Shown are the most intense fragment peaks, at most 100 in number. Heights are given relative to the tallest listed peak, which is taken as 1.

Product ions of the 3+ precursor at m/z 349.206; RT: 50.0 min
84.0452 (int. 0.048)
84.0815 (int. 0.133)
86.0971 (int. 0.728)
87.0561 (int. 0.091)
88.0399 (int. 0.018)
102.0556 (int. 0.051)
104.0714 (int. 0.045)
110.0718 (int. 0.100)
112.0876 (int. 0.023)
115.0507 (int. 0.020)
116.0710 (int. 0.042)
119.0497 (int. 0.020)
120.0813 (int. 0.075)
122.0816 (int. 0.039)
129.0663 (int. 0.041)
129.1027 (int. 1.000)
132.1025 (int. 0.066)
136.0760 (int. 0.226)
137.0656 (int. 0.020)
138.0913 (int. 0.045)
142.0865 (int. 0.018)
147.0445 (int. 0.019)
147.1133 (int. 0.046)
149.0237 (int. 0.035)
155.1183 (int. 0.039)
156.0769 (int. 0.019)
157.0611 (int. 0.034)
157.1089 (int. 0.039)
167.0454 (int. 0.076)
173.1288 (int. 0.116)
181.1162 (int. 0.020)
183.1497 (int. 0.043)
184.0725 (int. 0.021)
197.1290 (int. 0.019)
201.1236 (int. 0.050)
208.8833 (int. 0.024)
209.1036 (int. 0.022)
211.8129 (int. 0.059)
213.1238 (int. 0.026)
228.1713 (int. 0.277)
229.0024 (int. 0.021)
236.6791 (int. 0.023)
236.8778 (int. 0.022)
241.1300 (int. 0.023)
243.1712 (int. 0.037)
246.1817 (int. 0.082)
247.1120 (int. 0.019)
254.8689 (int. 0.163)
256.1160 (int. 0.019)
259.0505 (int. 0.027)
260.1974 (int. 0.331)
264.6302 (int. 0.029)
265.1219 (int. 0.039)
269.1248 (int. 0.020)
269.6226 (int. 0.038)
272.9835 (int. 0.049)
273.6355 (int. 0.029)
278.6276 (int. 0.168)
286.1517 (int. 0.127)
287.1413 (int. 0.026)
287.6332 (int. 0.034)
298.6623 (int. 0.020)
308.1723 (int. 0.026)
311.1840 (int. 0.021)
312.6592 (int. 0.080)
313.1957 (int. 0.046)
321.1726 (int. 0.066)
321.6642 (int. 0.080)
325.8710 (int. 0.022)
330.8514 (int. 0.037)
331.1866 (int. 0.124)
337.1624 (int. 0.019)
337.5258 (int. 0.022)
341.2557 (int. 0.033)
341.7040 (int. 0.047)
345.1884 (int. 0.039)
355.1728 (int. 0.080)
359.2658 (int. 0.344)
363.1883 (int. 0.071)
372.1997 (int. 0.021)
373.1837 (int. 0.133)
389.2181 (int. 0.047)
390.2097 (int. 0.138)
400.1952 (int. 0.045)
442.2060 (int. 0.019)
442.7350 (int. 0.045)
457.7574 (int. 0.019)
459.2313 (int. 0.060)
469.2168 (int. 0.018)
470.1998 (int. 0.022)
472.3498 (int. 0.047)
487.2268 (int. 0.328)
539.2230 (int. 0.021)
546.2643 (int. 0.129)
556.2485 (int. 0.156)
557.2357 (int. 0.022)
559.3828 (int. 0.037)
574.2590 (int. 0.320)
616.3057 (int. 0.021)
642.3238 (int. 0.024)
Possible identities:
1. RESNSIVKI	0.99
PTMs: none | Calculated mass: 1044.5928 Da | Intensity explained: 46% | Bonds covered: 7 of 8 | Protein: Coatomer subunit beta' (COPB2, P35606) | Protein positions: 406-414 | Taxon: Homo sapiens
Peak annotations:
- 86.0971: L/I immonium
- 359.2658: y3
- 260.1974: y2
- 487.2268: b4
- 574.2590: b5
- 278.6276: b5-H2O^2+
- 556.2485: b5-H2O
- 373.1837: b3
- 84.0815: K-NH3 immonium
- 546.2643: a5
- 286.1517: b2
- 87.0561: N immonium
- 355.1728: b3-H2O
- 132.1025: y1
- 459.2313: a4
- 102.0556: E immonium
- 84.0452: E-H2O immonium
- 472.3498: y4
- 345.1884: a3
- 559.3828: y5
- 243.1712: y2-NH3
- 287.6332: b5^2+
- 341.2557: y3-H2O
- 112.0876: R-NH3 immonium
- 236.6791: y4^2+
- 557.2357: b5-NH3
- 470.1998: b4-NH3
- 269.1248: b2-NH3
- 457.7574: b8^2+
- 469.2168: b4-H2O

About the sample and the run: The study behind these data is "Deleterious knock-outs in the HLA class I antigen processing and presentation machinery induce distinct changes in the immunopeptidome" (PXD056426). This sample is of Homo sapiens origin. Recorded for this sample: strain: HAP1; material: cultured cells; extract: HLA class I immunopeptides (W6/32 immunoprecipitation). Which protease was used? None; the peptides were measured undigested. Measured on Q Exactive HF (HCD).